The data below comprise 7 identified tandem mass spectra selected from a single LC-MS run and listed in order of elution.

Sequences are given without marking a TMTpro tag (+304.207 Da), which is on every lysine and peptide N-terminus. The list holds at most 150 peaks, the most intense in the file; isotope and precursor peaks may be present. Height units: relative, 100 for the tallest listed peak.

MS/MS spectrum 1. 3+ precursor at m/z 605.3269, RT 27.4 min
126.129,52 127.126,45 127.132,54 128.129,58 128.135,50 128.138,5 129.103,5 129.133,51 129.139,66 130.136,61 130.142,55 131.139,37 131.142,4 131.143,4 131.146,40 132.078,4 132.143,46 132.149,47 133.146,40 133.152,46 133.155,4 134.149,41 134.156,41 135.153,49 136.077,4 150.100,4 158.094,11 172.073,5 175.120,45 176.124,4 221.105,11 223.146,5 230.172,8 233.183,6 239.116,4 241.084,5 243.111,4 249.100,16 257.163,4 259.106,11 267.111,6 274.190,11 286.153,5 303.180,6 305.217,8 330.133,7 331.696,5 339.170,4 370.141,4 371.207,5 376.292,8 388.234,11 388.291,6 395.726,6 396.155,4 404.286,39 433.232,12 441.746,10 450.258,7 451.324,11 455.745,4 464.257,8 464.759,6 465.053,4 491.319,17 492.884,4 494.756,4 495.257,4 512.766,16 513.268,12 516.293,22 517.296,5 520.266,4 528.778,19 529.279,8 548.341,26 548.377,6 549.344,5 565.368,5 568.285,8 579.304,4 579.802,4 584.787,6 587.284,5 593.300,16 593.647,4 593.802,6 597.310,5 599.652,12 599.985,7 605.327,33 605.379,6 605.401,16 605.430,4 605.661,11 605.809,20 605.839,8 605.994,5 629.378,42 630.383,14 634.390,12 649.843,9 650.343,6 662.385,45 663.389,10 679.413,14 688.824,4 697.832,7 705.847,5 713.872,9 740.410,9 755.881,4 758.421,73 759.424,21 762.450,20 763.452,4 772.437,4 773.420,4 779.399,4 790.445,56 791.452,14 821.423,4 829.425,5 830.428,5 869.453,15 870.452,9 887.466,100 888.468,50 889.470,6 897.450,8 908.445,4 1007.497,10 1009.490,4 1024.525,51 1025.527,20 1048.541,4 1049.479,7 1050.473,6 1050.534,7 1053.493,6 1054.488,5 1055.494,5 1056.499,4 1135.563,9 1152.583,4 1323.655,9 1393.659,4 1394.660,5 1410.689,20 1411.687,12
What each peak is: y1 +R 175.120; y2 +V 274.190; y3 +N 388.234; y4 +Q 516.293; y5 +L 629.378; y6 +E 758.421; y7 +E 887.466; y8 +H 1024.525; y8(2+) 512.766; y9 +Q 1152.583; y11 +GN 1323.655; y12 +S 1410.689; y12(2+) 705.847; b1 +V 404.286; b2 +S 491.319; b3 +G 548.341; b4 +N 662.385; b5 +Q 790.445; b6(2+) +H 464.257; b7(2+) +E 528.778; b8(2+) +E 593.300; b9(2+) +L 649.843; b10(2+) +Q 713.872; y1-NH3 158.094; y2-NH3 257.163; y3-NH3 371.207; y6-H2O 740.410; y7-H2O 869.453; y8-NH3 1007.497; y9-NH3 1135.563; y9-NH3(2+) 568.285; y12-NH3 1393.659; b5-H2O 772.437; b5-NH3 773.420; b6-NH3(2+) 455.745; b7-NH3(2+) 520.266; b8-NH3(2+) 584.787; a1 376.292; a4 634.390; a5 762.450; parent-NH3(3+) 599.652; parent(3+) 605.327; int(GN) 172.073; int(HE-CO) 239.116; int(NQ) 243.111; int(HE-H2O) 249.100; int(SGN) 259.106; int(HE) 267.111; int(HEE) 396.155; cleaved tag 305.217; tag reporter 126.129; tag reporter 127.126; tag reporter 127.132; tag reporter 128.129; tag reporter 128.135; tag reporter 128.138; tag reporter 129.133; tag reporter 129.139; tag reporter 130.136; tag reporter 130.142; tag reporter 131.139; tag reporter 131.142; tag reporter 131.143; tag reporter 131.146; tag reporter 132.143; tag reporter 132.149; tag reporter 133.146; tag reporter 133.152; tag reporter 133.155; tag reporter 134.149; tag reporter 134.156; tag reporter 135.153; y1 13C 176.124; b6(2+) 13C 464.759; y8(2+) 13C 513.268; y4 13C 517.296; b7(2+) 13C 529.279; b3 13C 549.344; b8(2+) 13C 593.802; parent-NH3(3+) 13C 599.985; y5 13C 630.383; b9(2+) 13C 650.343; b4 13C 663.389; y6 13C 759.424; a5 13C 763.452; b5 13C 791.452; y7-H2O 13C 870.452; y7 13C 888.468; y7 13C2 889.470; y8 13C 1025.527; y12-NH3 13C 1394.660; y12 13C 1411.687
Proposed peptide: VSGNQHEELQNVR
Estimated confidence: almost certain, 99%
Precursor error: +10.2 ppm | Share of listed intensity explained: 85% | Bond coverage: 12 of 12 | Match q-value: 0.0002 | Taxon: Mus musculus

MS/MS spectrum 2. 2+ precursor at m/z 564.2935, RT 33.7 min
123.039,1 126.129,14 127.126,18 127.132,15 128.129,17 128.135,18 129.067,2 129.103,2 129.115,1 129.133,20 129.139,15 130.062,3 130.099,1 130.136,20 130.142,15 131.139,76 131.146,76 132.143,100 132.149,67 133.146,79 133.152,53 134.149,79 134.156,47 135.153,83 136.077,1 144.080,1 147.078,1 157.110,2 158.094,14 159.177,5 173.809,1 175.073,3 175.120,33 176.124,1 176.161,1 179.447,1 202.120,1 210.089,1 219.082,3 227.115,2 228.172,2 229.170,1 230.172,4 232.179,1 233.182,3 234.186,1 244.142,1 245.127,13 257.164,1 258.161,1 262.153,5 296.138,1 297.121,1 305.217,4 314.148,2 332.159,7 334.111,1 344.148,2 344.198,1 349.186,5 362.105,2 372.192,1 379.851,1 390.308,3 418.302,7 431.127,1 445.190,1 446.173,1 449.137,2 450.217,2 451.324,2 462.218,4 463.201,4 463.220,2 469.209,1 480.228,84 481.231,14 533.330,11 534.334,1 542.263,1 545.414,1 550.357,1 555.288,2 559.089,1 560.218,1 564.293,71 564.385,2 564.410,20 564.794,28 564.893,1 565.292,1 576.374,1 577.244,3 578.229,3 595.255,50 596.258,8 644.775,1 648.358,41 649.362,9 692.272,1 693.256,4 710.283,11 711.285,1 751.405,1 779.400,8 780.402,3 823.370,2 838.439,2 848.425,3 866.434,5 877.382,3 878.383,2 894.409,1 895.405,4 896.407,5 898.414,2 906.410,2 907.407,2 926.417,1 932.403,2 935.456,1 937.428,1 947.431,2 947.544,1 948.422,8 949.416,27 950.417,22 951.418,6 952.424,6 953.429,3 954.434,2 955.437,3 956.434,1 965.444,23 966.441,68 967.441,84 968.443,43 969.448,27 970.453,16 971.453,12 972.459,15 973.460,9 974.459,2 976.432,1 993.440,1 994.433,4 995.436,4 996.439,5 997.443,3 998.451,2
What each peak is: y1 +R 175.120; y2 +S 262.153; y3 +S 349.186; y4 +M 480.228; y5 +D 595.255; y6 +D 710.283; b1 +I 418.302; b2 +D 533.330; b3 +D 648.358; b4 +M 779.400; b5 +S 866.434; y1-H2O 157.110; y1-NH3 158.094; y2-H2O 244.142; y2-NH3 245.127; y3-NH3 332.159; y4-H2O 462.218; y4-NH3 463.201; y5-H2O 577.244; y5-NH3 578.229; y6-H2O 692.272; y6-NH3 693.256; b5-H2O 848.425; b6-H2O 935.456; a1 390.308; a4 751.405; a5 838.439; parent-H2O(2+) 555.288; parent(2+) 564.293; int(SS-CO) 147.078; int(SS) 175.073; int(MS) 219.082; int(DMS) 334.111; int(DDM) 362.105; int(DDMS) 449.137; R immonium 129.115; cleaved tag 305.217; tag reporter 126.129; tag reporter 127.126; tag reporter 127.132; tag reporter 128.129; tag reporter 128.135; tag reporter 129.133; tag reporter 129.139; tag reporter 130.136; tag reporter 130.142; tag reporter 131.139; tag reporter 131.146; tag reporter 132.143; tag reporter 132.149; tag reporter 133.146; tag reporter 133.152; tag reporter 134.149; tag reporter 134.156; tag reporter 135.153; y1 13C 176.124; y4-H2O 13C 463.220; y4 13C 481.231; b2 13C 534.334; parent(2+) 13C 564.794; parent(2+) 13C2 565.292; y5 13C 596.258; b3 13C 649.362; y6 13C 711.285; b4 13C 780.402
Proposed peptide: IDDMSSR
Estimated confidence: almost certain, 99%
Precursor error: +9.9 ppm | Share of listed intensity explained: 71% | Bond coverage: 6 of 6 | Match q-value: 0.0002 | Taxon: Mus musculus

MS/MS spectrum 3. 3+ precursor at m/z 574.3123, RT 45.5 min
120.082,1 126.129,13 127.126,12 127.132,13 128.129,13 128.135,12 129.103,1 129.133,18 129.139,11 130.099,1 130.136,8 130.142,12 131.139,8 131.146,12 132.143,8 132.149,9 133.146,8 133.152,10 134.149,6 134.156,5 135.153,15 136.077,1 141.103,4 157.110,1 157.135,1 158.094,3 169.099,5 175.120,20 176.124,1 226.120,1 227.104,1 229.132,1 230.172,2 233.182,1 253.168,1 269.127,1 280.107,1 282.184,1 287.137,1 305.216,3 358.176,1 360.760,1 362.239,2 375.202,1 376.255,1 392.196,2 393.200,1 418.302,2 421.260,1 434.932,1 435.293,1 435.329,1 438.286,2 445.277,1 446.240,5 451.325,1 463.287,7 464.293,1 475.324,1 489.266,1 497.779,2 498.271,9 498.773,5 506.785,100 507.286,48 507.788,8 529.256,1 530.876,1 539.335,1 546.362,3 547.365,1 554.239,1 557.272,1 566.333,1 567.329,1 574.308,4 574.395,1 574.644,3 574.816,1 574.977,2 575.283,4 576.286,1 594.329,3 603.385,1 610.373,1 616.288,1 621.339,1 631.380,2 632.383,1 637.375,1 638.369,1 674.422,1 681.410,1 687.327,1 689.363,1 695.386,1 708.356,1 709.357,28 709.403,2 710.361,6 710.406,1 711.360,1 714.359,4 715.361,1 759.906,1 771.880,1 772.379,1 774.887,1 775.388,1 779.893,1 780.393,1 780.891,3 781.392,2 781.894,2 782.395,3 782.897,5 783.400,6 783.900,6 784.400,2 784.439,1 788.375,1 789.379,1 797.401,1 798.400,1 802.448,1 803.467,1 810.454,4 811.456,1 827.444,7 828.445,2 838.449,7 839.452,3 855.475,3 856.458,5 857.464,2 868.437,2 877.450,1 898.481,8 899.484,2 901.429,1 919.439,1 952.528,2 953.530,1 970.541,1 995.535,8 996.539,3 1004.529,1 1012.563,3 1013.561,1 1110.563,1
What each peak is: y1 +R 175.120; y3 +AE 375.202; y4 +A 446.240; y9 1012.563; y9(2+) 506.785; b1 +G 362.239; b2 +T 463.287; b3 +M 594.329; b4 +D 709.357; b6 +PA 877.450; y1-H2O 157.110; y1-NH3 158.094; y2-NH3 287.137; y3-NH3 358.176; y5-H2O 557.272; y6-NH3 714.359; y7-NH3 827.444; y8-NH3 898.481; y9-NH3 995.535; y9-H2O(2+) 497.779; y9-NH3(2+) 498.271; y10-NH3 1110.563; b2-H2O 445.277; a2 435.293; a3 566.333; parent(3+) 574.308; int(PA-CO) 141.103; int(PA) 169.099; int(PAL) 282.184; int(PALR) 438.286; int(PALRE) 567.329; int(PALREA) 638.369; cleaved tag 305.216; tag reporter 126.129; tag reporter 127.126; tag reporter 127.132; tag reporter 128.129; tag reporter 128.135; tag reporter 129.133; tag reporter 129.139; tag reporter 130.136; tag reporter 130.142; tag reporter 131.139; tag reporter 131.146; tag reporter 132.143; tag reporter 132.149; tag reporter 133.146; tag reporter 133.152; tag reporter 134.149; tag reporter 134.156; tag reporter 135.153; y1 13C 176.124; b2 13C 464.293; y9-NH3(2+) 13C 498.773; y9(2+) 13C 507.286; y9(2+) 13C2 507.788; parent(3+) 13C 574.644; parent(3+) 13C2 574.977; b4 13C 710.361; b4 13C2 711.360; y6-NH3 13C 715.361; y7-NH3 13C 828.445; y8-NH3 13C 899.484; y9-NH3 13C 996.539; y9 13C 1013.561
Proposed peptide: GTMDPALREAAER
Estimated confidence: almost certain, 99%
Precursor error: +14.6 ppm | Share of listed intensity explained: 79% | Bond coverage: 8 of 12 | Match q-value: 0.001 | Taxon: Mus musculus

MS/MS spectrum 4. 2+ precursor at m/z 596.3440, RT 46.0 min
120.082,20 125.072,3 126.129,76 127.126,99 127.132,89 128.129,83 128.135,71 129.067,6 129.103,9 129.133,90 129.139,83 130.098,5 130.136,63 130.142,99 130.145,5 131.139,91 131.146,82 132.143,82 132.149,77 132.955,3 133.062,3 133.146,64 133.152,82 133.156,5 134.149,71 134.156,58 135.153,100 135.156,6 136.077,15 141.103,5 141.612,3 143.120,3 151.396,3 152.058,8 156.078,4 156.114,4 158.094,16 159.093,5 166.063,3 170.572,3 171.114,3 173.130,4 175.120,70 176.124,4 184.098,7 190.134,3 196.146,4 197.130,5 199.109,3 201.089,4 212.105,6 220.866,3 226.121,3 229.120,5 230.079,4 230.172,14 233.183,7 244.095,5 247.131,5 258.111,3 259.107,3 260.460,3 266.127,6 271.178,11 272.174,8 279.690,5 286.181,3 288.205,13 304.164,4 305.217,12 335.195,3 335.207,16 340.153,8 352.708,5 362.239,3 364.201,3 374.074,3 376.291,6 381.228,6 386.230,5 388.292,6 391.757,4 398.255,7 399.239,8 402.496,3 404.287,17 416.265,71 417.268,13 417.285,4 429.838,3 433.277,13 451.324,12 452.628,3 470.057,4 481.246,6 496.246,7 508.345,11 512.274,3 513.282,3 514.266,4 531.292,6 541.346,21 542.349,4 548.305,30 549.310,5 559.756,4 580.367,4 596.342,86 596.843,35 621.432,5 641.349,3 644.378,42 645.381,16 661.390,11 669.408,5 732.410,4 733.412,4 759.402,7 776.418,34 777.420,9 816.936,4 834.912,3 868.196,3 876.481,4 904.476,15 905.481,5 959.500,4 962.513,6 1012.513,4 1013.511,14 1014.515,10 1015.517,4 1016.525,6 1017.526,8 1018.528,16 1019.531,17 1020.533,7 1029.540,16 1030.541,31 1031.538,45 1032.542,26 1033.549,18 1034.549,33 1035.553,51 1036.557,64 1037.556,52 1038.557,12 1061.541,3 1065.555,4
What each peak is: y1 +R 175.120; y2 +L 288.205; y3 +Q 416.265; y4 +D 531.292; y5 +L 644.378; y6 +D 759.402; b1 +Q 433.277; b2 +D 548.305; b3 +L 661.390; b4 +D 776.418; b5 +Q 904.476; y1-NH3 158.094; y2-NH3 271.178; y3-H2O 398.255; y3-NH3 399.239; y4-H2O 513.282; y4-NH3 514.266; a5 876.481; parent(2+) 596.342; cleaved tag 305.217; tag reporter 126.129; tag reporter 127.126; tag reporter 127.132; tag reporter 128.129; tag reporter 128.135; tag reporter 129.133; tag reporter 129.139; tag reporter 130.136; tag reporter 130.142; tag reporter 130.145; tag reporter 131.139; tag reporter 131.146; tag reporter 132.143; tag reporter 132.149; tag reporter 133.146; tag reporter 133.152; tag reporter 133.156; tag reporter 134.149; tag reporter 134.156; tag reporter 135.153; tag reporter 135.156; y1 13C 176.124; y3 13C 417.268; b2 13C 549.310; parent(2+) 13C 596.843; y5 13C 645.381; b4 13C 777.420; b5 13C 905.481
Proposed peptide: QDLDQLR
Estimated confidence: almost certain, 99%
Precursor error: +13.0 ppm | Share of listed intensity explained: 70% | Bond coverage: 6 of 6 | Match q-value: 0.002 | Taxon: Mus musculus

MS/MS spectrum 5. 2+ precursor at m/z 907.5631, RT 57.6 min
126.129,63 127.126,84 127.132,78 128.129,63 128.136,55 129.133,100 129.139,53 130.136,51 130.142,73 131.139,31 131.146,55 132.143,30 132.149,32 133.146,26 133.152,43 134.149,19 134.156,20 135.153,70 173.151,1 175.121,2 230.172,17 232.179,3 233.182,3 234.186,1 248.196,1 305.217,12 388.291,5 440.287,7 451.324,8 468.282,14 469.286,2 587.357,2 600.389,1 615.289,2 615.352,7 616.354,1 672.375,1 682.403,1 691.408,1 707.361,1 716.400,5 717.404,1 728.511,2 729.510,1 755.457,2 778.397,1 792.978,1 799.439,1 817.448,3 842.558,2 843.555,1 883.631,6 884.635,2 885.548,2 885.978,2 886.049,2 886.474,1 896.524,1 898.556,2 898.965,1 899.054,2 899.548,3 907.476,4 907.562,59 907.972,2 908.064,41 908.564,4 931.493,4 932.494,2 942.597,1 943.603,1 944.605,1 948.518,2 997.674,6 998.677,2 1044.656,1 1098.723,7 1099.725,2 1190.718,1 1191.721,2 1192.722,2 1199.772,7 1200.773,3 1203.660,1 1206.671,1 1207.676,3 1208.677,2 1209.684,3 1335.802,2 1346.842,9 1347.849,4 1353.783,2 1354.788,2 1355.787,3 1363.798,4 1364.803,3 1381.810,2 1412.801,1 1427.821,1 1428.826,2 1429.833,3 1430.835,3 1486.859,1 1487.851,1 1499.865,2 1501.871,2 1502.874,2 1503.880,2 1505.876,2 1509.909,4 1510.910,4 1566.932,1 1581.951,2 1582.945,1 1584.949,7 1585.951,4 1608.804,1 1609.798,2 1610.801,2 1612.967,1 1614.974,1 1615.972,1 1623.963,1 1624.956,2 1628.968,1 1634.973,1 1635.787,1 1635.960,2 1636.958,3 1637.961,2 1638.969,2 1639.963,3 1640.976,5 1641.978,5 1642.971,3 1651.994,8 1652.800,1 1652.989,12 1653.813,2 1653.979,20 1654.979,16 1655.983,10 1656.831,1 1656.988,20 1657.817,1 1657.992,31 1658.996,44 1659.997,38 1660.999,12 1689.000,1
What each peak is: y1 +K 451.324; y2 +K 883.631; y3 +N 997.674; y4 +T 1098.723; y5 +T 1199.772; y5(2+) 600.389; y6 +F 1346.842; b1 +Y 468.282; b2 +F 615.352; b3 +T 716.400; b4 +T 817.448; b5 +N 931.493; b6 +K 1363.798; b6(2+) 682.403; b4-H2O 799.439; a1 440.287; a2 587.357; a6 1335.802; parent-H2O(2+) 898.556; parent(2+) 907.562; cleaved tag 305.217; tag reporter 126.129; tag reporter 127.126; tag reporter 127.132; tag reporter 128.129; tag reporter 128.136; tag reporter 129.133; tag reporter 129.139; tag reporter 130.136; tag reporter 130.142; tag reporter 131.139; tag reporter 131.146; tag reporter 132.143; tag reporter 132.149; tag reporter 133.146; tag reporter 133.152; tag reporter 134.149; tag reporter 134.156; tag reporter 135.153; b1 13C 469.286; b2 13C 616.354; b3 13C 717.404; y2 13C 884.635; parent-H2O(2+) 13C 899.054; parent-H2O(2+) 13C2 899.548; parent(2+) 13C 908.064; parent(2+) 13C2 908.564; b5 13C 932.494; y3 13C 998.677; y4 13C 1099.725; y5 13C 1200.773; y6 13C 1347.849; b6 13C 1364.803
Proposed peptide: YFTTNKK
Estimated confidence: almost certain, 99%
Precursor error: +10.8 ppm | Share of listed intensity explained: 75% | Bond coverage: 6 of 6 | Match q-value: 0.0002 | Taxon: Mus musculus

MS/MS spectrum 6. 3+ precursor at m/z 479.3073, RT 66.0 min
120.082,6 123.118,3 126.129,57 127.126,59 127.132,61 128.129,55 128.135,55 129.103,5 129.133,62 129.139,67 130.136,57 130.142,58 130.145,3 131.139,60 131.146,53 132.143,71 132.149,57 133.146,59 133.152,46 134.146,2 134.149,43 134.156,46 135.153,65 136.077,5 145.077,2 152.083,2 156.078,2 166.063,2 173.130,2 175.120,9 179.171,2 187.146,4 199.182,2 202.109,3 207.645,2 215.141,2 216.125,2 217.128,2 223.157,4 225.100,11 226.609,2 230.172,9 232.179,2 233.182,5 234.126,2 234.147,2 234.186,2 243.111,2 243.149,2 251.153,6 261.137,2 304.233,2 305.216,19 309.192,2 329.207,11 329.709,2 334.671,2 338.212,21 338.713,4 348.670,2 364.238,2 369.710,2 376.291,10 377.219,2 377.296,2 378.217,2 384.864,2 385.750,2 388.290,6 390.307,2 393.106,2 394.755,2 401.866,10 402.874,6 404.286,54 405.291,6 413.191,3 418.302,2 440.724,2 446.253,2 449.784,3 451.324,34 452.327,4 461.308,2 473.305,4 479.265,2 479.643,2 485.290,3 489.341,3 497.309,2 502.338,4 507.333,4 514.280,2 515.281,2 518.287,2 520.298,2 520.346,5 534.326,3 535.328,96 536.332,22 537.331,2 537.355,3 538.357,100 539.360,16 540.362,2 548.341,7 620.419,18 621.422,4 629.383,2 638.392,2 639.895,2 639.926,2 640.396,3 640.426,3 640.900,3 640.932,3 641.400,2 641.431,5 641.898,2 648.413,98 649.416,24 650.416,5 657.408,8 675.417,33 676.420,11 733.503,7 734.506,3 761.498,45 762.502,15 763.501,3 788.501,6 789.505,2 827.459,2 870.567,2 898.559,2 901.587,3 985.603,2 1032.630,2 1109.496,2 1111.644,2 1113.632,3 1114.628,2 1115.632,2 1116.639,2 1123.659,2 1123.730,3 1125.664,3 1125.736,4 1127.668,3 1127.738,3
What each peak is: y1 +K 451.324; y2 +S 538.357; y3 +H 675.417; y3(2+) 338.212; y4 +L 788.501; y4(2+) 394.755; y5 +L 901.587; y6 +M 1032.630; b1 +V 404.286; b2 +M 535.328; b3 +L 648.413; b4 +L 761.498; b5 +H 898.559; b5(2+) 449.784; y2-H2O 520.346; y3-H2O 657.408; y3-H2O(2+) 329.207; y4-H2O(2+) 385.750; a1 376.291; a2 507.333; a3 620.419; a4 733.503; a5 870.567; parent-H2O(3+) 473.305; int(LH-CO) 223.157; int(HS) 225.100; int(LH) 251.153; int(LLH) 364.238; cleaved tag 305.216; tag reporter 126.129; tag reporter 127.126; tag reporter 127.132; tag reporter 128.129; tag reporter 128.135; tag reporter 129.133; tag reporter 129.139; tag reporter 130.136; tag reporter 130.142; tag reporter 130.145; tag reporter 131.139; tag reporter 131.146; tag reporter 132.143; tag reporter 132.149; tag reporter 133.146; tag reporter 133.152; tag reporter 134.146; tag reporter 134.149; tag reporter 134.156; tag reporter 135.153; y3-H2O(2+) 13C 329.709; y3(2+) 13C 338.713; a1 13C 377.296; b1 13C 405.291; y1 13C 452.327; b2 13C 536.332; b2 13C2 537.331; y2 13C 539.360; y2 13C2 540.362; a3 13C 621.422; b3 13C 649.416; b3 13C2 650.416; y3 13C 676.420; a4 13C 734.506; b4 13C 762.502; b4 13C2 763.501; y4 13C 789.505
Proposed peptide: VMLLHSK
Estimated confidence: almost certain, 99%
Precursor error: +8.5 ppm | Share of listed intensity explained: 88% | Bond coverage: 6 of 6 | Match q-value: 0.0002

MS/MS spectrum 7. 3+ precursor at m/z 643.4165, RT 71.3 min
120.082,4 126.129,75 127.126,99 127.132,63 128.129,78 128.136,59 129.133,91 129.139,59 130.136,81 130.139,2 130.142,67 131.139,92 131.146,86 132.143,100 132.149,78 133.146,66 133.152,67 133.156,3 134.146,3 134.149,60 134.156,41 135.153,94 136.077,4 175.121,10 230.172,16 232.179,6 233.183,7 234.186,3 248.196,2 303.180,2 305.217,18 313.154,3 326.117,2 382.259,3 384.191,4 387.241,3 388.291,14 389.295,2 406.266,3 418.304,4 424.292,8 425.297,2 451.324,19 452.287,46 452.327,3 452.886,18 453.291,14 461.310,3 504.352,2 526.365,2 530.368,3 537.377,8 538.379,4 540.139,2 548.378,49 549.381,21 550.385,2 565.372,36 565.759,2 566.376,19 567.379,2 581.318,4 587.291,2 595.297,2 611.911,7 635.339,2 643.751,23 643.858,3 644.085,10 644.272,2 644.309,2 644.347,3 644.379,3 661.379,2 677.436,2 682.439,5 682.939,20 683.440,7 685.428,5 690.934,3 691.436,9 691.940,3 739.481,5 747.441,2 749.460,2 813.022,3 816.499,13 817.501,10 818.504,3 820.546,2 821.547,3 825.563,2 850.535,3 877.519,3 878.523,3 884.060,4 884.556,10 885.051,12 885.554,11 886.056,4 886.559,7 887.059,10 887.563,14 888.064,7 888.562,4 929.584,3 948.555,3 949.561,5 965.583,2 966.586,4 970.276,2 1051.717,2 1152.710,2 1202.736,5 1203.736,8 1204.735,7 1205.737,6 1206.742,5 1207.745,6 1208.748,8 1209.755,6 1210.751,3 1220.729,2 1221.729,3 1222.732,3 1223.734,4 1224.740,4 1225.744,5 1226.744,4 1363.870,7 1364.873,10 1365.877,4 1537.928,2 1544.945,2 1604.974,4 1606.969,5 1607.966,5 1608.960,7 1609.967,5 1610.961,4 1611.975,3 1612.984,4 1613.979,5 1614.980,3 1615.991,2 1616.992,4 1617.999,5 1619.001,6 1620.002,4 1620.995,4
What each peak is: y1 +K 451.324; y2 +P 548.378; y4 +AK 1051.717; y4(2+) 526.365; y7 +PSQ 1363.870; y7(2+) 682.439; b1 +F 452.287; b2 +I 565.372; b4 +PS 749.460; b5 +Q 877.519; b6 +A 948.555; b7(2+) +K 690.934; y2-H2O 530.368; a1 424.292; a2 537.377; int(PSQ) 313.154; int(PSQA) 384.191; int(PSQAK) 816.499; F immonium 120.082; cleaved tag 305.217; tag reporter 126.129; tag reporter 127.126; tag reporter 127.132; tag reporter 128.129; tag reporter 128.136; tag reporter 129.133; tag reporter 129.139; tag reporter 130.136; tag reporter 130.139; tag reporter 130.142; tag reporter 131.139; tag reporter 131.146; tag reporter 132.143; tag reporter 132.149; tag reporter 133.146; tag reporter 133.152; tag reporter 133.156; tag reporter 134.146; tag reporter 134.149; tag reporter 134.156; tag reporter 135.153; a1 13C 425.297; y1 13C 452.327; b1 13C 453.291; a2 13C 538.379; y2 13C 549.381; y2 13C2 550.385; b2 13C 566.376; b2 13C2 567.379; int(PSQAK) 13C 817.501; int(PSQAK) 13C2 818.504; b5 13C 878.523; y7 13C 1364.873; y7 13C2 1365.877
Proposed peptide: FIPSQAKPK
Estimated confidence: almost certain, 99%
Precursor error: +10.4 ppm | Share of listed intensity explained: 77% | Bond coverage: 7 of 8 | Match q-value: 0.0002 | Taxon: Mus musculus

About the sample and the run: Source organism: Mus musculus. Neocortex tissue fractions run on short gels, in-gel trypsin digestion, TMT 18-plex labelling, pooling, basic pH reverse phase fractionation, nano C18 LC-MS/MS (90 min gradient) in data-dependent HCD mode on an Orbitrap. Enzymatic digestion was performed using trypsin. Spectra were recorded on Orbitrap Exploris 480 using HCD fragmentation.